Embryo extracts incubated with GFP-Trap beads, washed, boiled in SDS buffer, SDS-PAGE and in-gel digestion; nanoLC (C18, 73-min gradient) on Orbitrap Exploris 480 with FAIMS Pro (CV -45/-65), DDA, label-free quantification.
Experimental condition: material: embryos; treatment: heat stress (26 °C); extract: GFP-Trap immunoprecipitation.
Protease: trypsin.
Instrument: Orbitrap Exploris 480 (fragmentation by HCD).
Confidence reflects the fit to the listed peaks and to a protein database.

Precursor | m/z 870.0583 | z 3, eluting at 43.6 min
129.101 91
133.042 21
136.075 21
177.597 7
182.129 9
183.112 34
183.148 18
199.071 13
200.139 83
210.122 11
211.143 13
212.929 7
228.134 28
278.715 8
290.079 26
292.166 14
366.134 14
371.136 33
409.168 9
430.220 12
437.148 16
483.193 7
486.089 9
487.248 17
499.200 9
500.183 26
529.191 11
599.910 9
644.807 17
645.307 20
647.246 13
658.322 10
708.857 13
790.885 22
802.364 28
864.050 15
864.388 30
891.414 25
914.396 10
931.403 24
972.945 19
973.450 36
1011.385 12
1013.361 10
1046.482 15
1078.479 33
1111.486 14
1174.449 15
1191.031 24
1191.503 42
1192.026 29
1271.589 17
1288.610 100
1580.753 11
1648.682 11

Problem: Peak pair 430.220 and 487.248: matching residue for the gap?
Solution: The residue mass of glycine (G) is 57.021, which matches the gap of 57.028.

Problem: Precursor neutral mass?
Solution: 2607.153 Da, calculated as (m/z − 1.00728) × 3.

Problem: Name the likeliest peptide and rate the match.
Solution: QVC(+57.02)EFYSDYKPLFEGSGNGPGEK, 99%

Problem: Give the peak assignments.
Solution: 129.101 [y1-H2O]; 133.042 [immonium C(cam)]; 136.075 [immonium Y]; 183.148 [int PL-CO]; 200.139 [a2]; 210.122 [b2-H2O]; 211.143 [int PL]; 228.134 [b2]; 290.079 [int C(+57.02)E]; 292.166 [int YK]; 371.136 [b3-NH3]; 430.220 [y4]; 437.148 [int C(+57.02)EF]; 487.248 [y5]; 499.200 [b4-H2O]; 500.183 [b4-NH3]; 529.191 [int YSDY]; 644.807 [y13²⁺]; 645.307 [y13²⁺+i]; 647.246 [b5-NH3]; 658.322 [y7]; 708.857 [y14²⁺]; 802.364 [y9]; 864.050 [precursor-H2O³⁺]; 864.388 [precursor-NH3³⁺]; 891.414 [y17²⁺]; 931.403 [y10]; 972.945 [y18²⁺]; 973.450 [y18²⁺+i]; 1011.385 [b8-H2O]; 1046.482 [y19²⁺]; 1078.479 [y11]; 1174.449 [b9-H2O]; 1191.031 [y21²⁺]; 1271.589 [y13-NH3]; 1288.610 [y13]

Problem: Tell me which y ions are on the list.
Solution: y4, y5, y7, y9, y10, y11, y13, y14, y17, y18, y19 and y21.

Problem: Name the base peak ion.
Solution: The peak at m/z 1288.610 is the ion y13, which here means the last 13 residues (PLFEGSGNGPGEK), charge 1+.

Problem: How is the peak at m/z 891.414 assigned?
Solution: You are looking at y17²⁺ at m/z 891.414, which corresponds to the last 17 residues (SDYKPLFEGSGNGPGEK), charge 2+.

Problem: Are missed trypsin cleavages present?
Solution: Zero missed sites.